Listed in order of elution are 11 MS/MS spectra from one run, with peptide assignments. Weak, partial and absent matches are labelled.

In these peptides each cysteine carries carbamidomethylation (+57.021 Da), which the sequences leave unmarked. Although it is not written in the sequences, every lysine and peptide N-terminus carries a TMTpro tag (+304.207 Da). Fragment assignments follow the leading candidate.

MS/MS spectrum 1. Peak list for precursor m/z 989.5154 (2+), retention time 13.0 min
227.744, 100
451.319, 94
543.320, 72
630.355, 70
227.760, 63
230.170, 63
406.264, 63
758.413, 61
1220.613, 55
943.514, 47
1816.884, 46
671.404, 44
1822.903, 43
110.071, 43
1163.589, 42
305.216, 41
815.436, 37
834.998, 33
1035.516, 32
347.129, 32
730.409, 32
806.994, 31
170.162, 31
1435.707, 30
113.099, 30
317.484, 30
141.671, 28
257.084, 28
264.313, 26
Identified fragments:
ion	m/z
y1 +K	451.319
y3 +GY	671.404
y6 +GSQ	943.514
y8 +GY	1163.589
y9 +G	1220.613
y11 +SQ	1435.707
b1 +T	406.264
b2 +H	543.320
b3 +S	630.355
b4 +Q	758.413
b5 +G	815.436
b7 +GY	1035.516
imm(H)	110.071
whole tag	305.216
Suggested sequence: THSQGGYGSQGYK, 99%
Monoisotopic mass: 1977.0201 Da | Share of listed intensity explained: 54% | Species: Homo sapiens | Measured neutral mass: 1977.016 Da

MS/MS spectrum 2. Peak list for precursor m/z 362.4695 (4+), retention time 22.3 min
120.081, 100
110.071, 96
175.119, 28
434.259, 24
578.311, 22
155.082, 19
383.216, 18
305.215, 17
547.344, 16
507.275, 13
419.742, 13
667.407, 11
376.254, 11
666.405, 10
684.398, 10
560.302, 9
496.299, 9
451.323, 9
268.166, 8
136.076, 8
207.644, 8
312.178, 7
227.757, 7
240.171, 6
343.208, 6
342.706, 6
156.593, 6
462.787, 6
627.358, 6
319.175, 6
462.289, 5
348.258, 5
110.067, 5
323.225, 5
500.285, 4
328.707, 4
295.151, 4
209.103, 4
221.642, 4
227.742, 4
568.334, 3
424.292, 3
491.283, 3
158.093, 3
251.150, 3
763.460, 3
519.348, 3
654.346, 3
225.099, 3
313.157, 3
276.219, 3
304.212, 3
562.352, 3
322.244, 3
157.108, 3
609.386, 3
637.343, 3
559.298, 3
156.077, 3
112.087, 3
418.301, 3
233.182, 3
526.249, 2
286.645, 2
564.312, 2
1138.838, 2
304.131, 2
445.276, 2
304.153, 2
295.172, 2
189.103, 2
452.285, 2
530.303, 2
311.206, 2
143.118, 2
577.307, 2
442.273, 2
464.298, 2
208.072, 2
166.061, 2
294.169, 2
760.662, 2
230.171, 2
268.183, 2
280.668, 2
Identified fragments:
ion	m/z
y1 +R	175.119
y2 +H	312.178
y2^2+	156.593
y3 +A	383.216
y4 +L	496.299
y5 +L	609.386
y6 +G	666.405
y7 +P	763.460
b1 +E	434.259
b2 +L	547.344
b3 +H	684.398
b3^2+	342.706
b5^2+ +PG	419.742
y1-H2O	157.108
y1-NH3	158.093
y2-H2O	294.169
y2-NH3	295.151
a2	519.348
int. PGL	268.166
int. PGLLA	452.285
imm(H)	110.071
imm(R-NH3)	112.087
whole tag	305.215
Suggested sequence: ELHPGLLAHR, 99%
Monoisotopic mass: 1445.8428 Da | Share of listed intensity explained: 44% | Species: Homo sapiens | Measured neutral mass: 1445.849 Da

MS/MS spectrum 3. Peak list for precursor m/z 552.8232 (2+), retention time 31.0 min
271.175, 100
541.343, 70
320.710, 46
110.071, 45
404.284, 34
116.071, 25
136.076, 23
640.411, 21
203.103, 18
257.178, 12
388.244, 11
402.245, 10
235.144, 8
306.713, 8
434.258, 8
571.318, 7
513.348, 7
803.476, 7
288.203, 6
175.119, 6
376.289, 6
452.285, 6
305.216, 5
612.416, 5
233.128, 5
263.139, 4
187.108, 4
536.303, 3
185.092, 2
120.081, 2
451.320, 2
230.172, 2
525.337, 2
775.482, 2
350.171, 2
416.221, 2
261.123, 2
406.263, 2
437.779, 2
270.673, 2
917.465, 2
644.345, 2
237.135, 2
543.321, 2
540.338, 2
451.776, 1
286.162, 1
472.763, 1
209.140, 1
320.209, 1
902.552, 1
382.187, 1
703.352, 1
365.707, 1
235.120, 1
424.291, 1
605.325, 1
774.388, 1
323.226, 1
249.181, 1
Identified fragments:
ion	m/z
y1 +P	116.071
y2 +S	203.103
b1 +V	404.284
b2 +H	541.343
b3 +V	640.411
b4 +Y	803.476
b4^2+	402.245
b5 +V	902.552
b5^2+	451.776
y2-H2O	185.092
a1	376.289
a2	513.348
a3	612.416
a4	775.482
int. VS	187.108
int. HV-CO	209.140
int. VY-CO	235.144
int. HV	237.135
int. VY	263.139
int. YVS	350.171
imm(H)	110.071
imm(Y)	136.076
whole tag	305.216
Suggested sequence: VHVYVSP, 95%
Monoisotopic mass: 1103.6300 Da | Share of listed intensity explained: 54% | Species: Homo sapiens | Measured neutral mass: 1103.632 Da

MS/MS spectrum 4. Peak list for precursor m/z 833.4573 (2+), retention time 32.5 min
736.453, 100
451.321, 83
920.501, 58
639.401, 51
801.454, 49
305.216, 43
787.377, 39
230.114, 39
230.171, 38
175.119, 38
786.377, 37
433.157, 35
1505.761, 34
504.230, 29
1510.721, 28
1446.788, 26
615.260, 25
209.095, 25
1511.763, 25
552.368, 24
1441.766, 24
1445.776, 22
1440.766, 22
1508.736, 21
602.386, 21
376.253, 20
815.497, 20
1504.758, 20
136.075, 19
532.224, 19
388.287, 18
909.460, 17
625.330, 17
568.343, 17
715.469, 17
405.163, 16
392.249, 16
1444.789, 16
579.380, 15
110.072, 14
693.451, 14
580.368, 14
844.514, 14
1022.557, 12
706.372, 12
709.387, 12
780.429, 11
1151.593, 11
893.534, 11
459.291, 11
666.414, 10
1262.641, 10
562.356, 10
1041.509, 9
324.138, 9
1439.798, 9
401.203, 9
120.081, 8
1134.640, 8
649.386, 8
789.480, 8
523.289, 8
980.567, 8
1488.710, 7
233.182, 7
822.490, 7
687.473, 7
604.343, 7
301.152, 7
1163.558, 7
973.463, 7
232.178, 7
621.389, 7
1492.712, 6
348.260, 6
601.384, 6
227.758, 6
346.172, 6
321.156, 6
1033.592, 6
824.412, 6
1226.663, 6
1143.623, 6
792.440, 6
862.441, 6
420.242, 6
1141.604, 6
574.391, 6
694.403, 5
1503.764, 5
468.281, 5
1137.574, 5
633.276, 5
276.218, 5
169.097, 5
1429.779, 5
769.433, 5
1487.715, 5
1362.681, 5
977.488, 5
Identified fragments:
ion	m/z
y1 +K	451.321
y2 +E	580.368
y3 +L	693.451
y4 +E	822.490
y5 +A	893.534
y6 +S	980.567
y7 +Y	1143.623
b1 +A	376.253
b2 +M(ox)	523.289
b6	973.463
y2-H2O	562.356
y8-CH4SO	1226.663
b2-CH4SO	459.291
b4-CH4SO	709.387
b5-CH4SO	780.429
b8-CH4SO	1151.593
a1	348.260
prec-CH4SO^2+	801.454
imm(Y)	136.075
whole tag	305.216
Suggested sequence: AM(ox)YSAELEK, 90%
Monoisotopic mass: 1664.8941 Da | Share of listed intensity explained: 21% | Species: Homo sapiens | Measured neutral mass: 1664.900 Da
Probably mixed in: SPLIESTANM(ox)DNNQSQK/3 at m/z 834.43, with y2 579.380, b3 602.386, y3 666.414, b4 715.469, b5 844.514, y6 1022.557

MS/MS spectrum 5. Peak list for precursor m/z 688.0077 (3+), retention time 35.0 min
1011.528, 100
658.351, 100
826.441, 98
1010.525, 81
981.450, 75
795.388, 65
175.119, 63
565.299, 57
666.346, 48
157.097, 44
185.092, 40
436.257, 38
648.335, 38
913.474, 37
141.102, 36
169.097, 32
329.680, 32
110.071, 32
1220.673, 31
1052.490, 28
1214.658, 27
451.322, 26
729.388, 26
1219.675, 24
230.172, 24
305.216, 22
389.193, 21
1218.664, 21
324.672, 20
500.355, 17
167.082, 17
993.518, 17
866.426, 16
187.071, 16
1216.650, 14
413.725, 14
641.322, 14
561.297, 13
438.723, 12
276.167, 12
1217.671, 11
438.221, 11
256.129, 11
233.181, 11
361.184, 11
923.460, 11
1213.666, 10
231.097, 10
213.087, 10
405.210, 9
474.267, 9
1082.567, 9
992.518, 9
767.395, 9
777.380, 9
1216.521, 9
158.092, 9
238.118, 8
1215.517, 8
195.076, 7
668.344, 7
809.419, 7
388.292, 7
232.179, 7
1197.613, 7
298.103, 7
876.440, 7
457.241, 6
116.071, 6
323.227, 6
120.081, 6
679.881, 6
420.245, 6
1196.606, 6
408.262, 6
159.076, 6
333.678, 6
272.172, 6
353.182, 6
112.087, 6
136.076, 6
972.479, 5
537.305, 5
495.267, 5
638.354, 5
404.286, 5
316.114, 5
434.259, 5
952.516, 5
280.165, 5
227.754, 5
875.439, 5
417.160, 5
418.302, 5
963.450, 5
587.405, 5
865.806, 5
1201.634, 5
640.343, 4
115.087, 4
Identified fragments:
ion	m/z
y1 +R	175.119
y3 +GE	361.184
y4 +L	474.267
y5 +S	561.297
y6 +P	658.351
y6^2+	329.680
y7 +A	729.388
y8 +P	826.441
y8^2+	413.725
y9 +S	913.474
y9^2+	457.241
y10 +P	1010.525
b1 +M	436.257
b2 +E	565.299
b3 +T	666.346
b4 +E	795.388
b5 +A	866.426
b6 +D	981.450
b7 +A	1052.490
y1-NH3	158.092
y6-H2O	640.343
y6-NH3	641.322
y8-NH3	809.419
y8-NH3^2+	405.210
y10-H2O	992.518
b3-H2O	648.335
b4-H2O	777.380
b6-H2O	963.450
a1	408.262
a2	537.305
a3	638.354
a4	767.395
int. AP-CO	141.102
int. PS-CO	157.097
int. AD-CO	159.076
int. PS-H2O	167.082
int. AP	169.097
int. PS	185.092
int. AD	187.071
int. ET-H2O	213.087
int. ET	231.097
int. APS-H2O	238.118
int. APS	256.129
int. EAD-H2O	298.103
int. EAD	316.114
int. APSP	353.182
int. TEAD	417.160
imm(R-NH3)	112.087
whole tag	305.216
y10 M+1	1011.528
Suggested sequence: METEADAPSPAPSLGER, 99%
Monoisotopic mass: 2061.0009 Da | Share of listed intensity explained: 71% | Species: Homo sapiens | Measured neutral mass: 2061.001 Da

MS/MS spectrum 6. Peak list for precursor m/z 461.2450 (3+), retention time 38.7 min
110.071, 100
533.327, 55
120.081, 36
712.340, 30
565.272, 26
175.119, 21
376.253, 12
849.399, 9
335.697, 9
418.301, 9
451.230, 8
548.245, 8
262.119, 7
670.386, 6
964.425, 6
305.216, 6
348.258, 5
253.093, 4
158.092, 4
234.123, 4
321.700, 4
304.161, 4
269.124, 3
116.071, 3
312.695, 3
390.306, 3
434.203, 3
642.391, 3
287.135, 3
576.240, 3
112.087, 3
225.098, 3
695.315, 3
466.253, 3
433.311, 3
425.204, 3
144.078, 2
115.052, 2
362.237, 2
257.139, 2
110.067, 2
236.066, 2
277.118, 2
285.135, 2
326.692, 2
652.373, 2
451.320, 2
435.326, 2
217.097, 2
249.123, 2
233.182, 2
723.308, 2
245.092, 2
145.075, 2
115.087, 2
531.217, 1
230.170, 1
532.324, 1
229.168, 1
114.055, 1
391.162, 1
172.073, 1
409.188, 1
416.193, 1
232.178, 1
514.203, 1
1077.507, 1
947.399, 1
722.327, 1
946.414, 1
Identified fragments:
ion	m/z
y1 +R	175.119
y2 +E	304.161
y3 +F	451.230
y4 +N	565.272
y5 +F	712.340
y6 +H	849.399
y6^2+	425.204
y7 +D	964.425
b1 +L	418.301
b2 +D	533.327
b3 +H	670.386
b3^2+	335.697
b5^2+ +FN	466.253
y1-NH3	158.092
y2-NH3	287.135
y3-NH3	434.203
y4-NH3	548.245
y5-NH3	695.315
y6-H2O^2+	416.193
y7-H2O	946.414
y7-NH3	947.399
b3-H2O	652.373
b3-H2O^2+	326.692
a1	390.306
a3	642.391
int. DH-CO	225.098
int. FN-CO	234.123
int. FE-CO	249.123
int. DH	253.093
int. HF-CO	257.139
int. FN	262.119
int. FE	277.118
int. HF	285.135
int. NFE	391.162
int. FNF	409.188
int. DHFN	514.203
imm(H)	110.071
imm(R-NH3)	112.087
imm(F)	120.081
whole tag	305.216
Suggested sequence: LDHFNFER, 99%
Monoisotopic mass: 1380.7111 Da | Share of listed intensity explained: 84% | Species: Homo sapiens | Measured neutral mass: 1380.713 Da

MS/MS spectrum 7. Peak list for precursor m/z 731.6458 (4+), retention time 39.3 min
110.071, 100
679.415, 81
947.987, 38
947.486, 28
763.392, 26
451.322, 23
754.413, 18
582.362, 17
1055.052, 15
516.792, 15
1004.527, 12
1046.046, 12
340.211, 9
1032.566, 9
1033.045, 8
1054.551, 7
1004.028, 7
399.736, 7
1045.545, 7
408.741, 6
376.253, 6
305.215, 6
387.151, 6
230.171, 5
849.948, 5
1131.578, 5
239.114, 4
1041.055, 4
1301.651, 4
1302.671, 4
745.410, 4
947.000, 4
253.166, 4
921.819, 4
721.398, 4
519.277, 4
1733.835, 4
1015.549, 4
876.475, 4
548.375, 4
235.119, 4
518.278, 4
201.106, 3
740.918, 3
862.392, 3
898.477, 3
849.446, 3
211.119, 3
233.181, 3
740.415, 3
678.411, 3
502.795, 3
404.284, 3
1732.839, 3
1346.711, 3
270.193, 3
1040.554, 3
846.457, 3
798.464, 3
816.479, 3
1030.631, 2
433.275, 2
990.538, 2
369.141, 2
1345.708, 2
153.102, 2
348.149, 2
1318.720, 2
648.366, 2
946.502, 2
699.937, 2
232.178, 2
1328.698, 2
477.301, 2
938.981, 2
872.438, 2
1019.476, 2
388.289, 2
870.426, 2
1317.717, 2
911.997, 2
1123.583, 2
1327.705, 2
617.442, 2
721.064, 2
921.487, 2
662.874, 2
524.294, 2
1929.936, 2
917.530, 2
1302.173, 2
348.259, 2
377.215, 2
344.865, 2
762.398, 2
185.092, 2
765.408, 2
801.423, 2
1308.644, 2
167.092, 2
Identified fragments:
ion	m/z
y1 +K	451.322
y2 +M	582.362
y3 +P	679.415
y3^2+	340.211
y4 +H	816.479
y4^2+	408.741
y5 +T	917.530
y13^2+	849.446
y15^2+ +PP	946.502
y17^3+ +LR	721.064
b1 +A	376.253
b2 +T	477.301
b4 +GN	648.366
b5 +D	763.392
b6 +L	876.475
b7^2+ +R	516.792
b12^2+	754.413
b14^2+ +PS	846.457
b16^2+ +SD	947.486
b17^2+ +L	1004.028
b18^2+ +T	1054.551
y4-H2O	798.464
y9-NH3	1302.671
b7-NH3	1015.549
b12-H2O^2+	745.410
b16-NH3^2+	938.981
b18-H2O^2+	1045.545
b18-NH3^2+	1046.046
a1	348.259
int. PS	185.092
int. TH-CO	211.119
int. HP	235.119
int. TH	239.114
int. LR	270.193
int. PSSD	387.151
imm(H)	110.071
whole tag	305.215
y17^3+ M+1	721.398
y13^2+ M+1	849.948
y15^2+ M+1	947.000
b16^2+ M+1	947.987
b17^2+ M+1	1004.527
b18^2+ M+1	1055.052
Suggested sequence: ATGNDLRPPPPSPSSDLTHPMK, 99%
Monoisotopic mass: 2922.5519 Da | Share of listed intensity explained: 75% | Species: Homo sapiens | Measured neutral mass: 2922.554 Da

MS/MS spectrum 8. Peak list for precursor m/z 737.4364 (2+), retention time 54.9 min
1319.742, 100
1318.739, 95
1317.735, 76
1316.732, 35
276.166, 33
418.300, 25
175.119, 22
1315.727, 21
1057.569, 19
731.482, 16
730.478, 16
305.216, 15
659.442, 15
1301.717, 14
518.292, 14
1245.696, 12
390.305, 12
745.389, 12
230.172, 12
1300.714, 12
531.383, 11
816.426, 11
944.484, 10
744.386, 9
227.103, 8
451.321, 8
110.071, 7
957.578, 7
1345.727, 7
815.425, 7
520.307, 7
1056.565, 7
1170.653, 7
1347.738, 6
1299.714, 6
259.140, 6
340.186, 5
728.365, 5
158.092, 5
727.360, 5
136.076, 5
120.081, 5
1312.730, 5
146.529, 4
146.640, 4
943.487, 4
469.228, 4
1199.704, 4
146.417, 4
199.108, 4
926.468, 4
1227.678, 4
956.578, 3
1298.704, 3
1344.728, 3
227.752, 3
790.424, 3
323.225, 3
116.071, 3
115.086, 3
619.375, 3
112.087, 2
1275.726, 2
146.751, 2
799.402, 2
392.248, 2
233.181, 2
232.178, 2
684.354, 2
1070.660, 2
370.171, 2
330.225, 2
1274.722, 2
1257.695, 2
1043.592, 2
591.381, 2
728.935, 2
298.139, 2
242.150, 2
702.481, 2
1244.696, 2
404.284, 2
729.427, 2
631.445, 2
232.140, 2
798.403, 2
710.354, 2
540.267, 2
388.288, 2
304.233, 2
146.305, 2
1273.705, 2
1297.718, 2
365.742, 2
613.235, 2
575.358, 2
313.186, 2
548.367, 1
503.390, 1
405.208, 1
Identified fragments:
ion	m/z
y1 +R	175.119
y2 +T	276.166
y3 +E	405.208
y4 +L	518.292
y6 +PE	744.386
y7 +A	815.425
y8 +Q	943.487
y9 +L	1056.565
b1 +L	418.300
b2 +L	531.383
b3 +Q	659.442
b4 +A	730.478
b6 +PE	956.578
y1-NH3	158.092
y2-NH3	259.140
y6-NH3	727.360
y7-NH3	798.403
y8-NH3	926.468
a1	390.305
a2	503.390
a3	631.445
a4	702.481
int. APE	298.139
int. LQA	313.186
int. PEL	340.186
int. PELE	469.228
imm(R-NH3)	112.087
whole tag	305.216
Suggested sequence: LLQAPELETR, 99%
Monoisotopic mass: 1472.8523 Da | Share of listed intensity explained: 27% | Species: Homo sapiens | Measured neutral mass: 1472.858 Da

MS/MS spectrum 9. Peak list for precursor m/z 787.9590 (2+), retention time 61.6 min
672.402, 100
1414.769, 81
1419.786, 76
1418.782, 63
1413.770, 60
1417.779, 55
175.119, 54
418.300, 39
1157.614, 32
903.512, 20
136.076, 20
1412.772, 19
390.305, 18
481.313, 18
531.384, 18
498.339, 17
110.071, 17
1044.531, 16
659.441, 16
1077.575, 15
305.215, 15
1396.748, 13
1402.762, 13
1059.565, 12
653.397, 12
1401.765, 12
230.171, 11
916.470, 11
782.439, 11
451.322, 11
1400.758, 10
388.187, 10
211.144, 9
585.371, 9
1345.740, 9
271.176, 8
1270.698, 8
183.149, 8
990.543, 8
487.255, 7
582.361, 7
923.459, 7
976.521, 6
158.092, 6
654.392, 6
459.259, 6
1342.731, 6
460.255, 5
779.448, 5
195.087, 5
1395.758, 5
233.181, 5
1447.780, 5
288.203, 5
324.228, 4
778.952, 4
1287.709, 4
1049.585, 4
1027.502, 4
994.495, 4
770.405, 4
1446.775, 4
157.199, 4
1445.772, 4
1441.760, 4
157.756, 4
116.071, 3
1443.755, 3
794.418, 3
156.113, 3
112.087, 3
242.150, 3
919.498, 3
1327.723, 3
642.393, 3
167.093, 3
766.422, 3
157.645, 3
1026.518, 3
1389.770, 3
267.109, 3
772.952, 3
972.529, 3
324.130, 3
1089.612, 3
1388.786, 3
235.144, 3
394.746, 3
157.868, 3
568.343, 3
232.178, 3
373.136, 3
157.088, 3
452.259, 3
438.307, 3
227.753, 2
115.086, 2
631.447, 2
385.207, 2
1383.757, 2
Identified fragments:
ion	m/z
y1 +R	175.119
y2 +L	288.203
y4 +PL	498.339
y5 +S	585.371
y6 +S	672.402
y8 +ED	916.470
y9 +Q	1044.531
y10 +L	1157.614
b1 +L	418.300
b2 +L	531.384
b3 +Q	659.441
b5 +ED	903.512
b6 +S	990.543
b7 +S	1077.575
b9 +PL	1287.709
y1-NH3	158.092
y2-NH3	271.176
y4-NH3	481.313
y5-NH3	568.343
y6-H2O	654.392
y7-NH3	770.405
y9-H2O	1026.518
y9-NH3	1027.502
b6-H2O	972.529
b7-H2O	1059.565
b10-NH3	1383.757
a1	390.305
a3	631.447
a7	1049.585
prec-H2O^2+	778.952
prec-NH3^2+	779.448
int. PLL	324.228
int. QED	373.136
int. SSPL	385.207
imm(R-NH3)	112.087
whole tag	305.215
Suggested sequence: LLQEDSSPLLR, 99%
Monoisotopic mass: 1573.9000 Da | Share of listed intensity explained: 42% | Species: Homo sapiens | Measured neutral mass: 1573.903 Da

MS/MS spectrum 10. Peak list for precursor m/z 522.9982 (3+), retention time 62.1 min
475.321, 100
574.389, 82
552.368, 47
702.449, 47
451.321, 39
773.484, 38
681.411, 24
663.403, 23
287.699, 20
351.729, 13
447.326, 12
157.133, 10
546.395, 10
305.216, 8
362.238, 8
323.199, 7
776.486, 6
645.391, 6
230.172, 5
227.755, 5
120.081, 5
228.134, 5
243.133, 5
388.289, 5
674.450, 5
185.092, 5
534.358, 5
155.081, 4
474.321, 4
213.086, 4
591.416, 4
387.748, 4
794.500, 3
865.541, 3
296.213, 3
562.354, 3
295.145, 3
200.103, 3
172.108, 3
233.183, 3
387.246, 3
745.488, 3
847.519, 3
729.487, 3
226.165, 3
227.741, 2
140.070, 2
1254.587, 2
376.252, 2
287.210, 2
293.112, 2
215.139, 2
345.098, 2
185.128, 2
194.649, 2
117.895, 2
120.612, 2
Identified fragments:
ion	m/z
y1 +K	451.321
y1^2+	226.165
y2 +T	552.368
b1 +G	362.238
b2 +L	475.321
b3 +V	574.389
b4 +Q	702.449
b5 +A	773.484
y2-H2O	534.358
y3-NH3	663.403
y4-NH3	776.486
y5-NH3	847.519
a2	447.326
a3	546.395
a4	674.450
a5	745.488
int. AL-CO	157.133
int. QA-CO	172.108
int. AL	185.128
int. QA	200.103
int. VQ	228.134
whole tag	305.216
Suggested sequence: GLVQALQTK isolated at M+1, 75% or RLQALETK, 10%
The fragments do not clearly separate these candidates.
Measured neutral mass: 1565.973 Da (M+1 peak)

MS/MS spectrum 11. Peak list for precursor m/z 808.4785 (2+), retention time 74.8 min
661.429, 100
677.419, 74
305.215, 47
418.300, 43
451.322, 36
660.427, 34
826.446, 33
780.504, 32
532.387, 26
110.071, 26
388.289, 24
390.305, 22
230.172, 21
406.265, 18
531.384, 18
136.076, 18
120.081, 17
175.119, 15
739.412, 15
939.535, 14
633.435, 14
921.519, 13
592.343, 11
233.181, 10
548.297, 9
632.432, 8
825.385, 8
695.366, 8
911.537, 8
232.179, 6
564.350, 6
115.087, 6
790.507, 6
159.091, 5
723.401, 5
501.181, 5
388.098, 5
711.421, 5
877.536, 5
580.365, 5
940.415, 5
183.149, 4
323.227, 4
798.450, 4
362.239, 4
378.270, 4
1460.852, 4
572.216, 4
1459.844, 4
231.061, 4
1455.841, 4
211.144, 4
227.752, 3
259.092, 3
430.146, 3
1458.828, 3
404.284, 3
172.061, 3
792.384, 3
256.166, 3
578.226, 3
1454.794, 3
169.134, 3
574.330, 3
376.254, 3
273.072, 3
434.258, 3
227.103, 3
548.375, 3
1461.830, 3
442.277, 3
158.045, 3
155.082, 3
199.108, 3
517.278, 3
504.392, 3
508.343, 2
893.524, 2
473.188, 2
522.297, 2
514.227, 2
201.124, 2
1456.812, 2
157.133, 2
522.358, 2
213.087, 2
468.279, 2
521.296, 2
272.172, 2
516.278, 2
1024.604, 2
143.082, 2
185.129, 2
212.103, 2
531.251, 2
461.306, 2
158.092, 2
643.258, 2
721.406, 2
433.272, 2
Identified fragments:
ion	m/z
y1 +K	451.322
y2 +E	580.365
y3 +P	677.419
y4 +I	790.507
y5 +S	877.536
y6 +F	1024.604
b1 +T	406.265
b2 +W	592.343
b3 +F	739.412
b4 +S	826.446
b5 +I	939.535
b2-H2O	574.330
b3-H2O	721.406
b5-H2O	921.519
a1	378.270
a2	564.350
a3	711.421
a4	798.450
a5	911.537
imm(F)	120.081
imm(W)	159.091
whole tag	305.215
Suggested sequence: TWFSIPEK, 90%
Monoisotopic mass: 1614.9267 Da | Share of listed intensity explained: 35% | Measured neutral mass: 1614.942 Da

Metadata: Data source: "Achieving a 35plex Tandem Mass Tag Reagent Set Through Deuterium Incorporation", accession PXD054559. Biological source: Homo sapiens. Conditions of this sample: material: cells. Protease used: trypsin. Fragmented by HCD.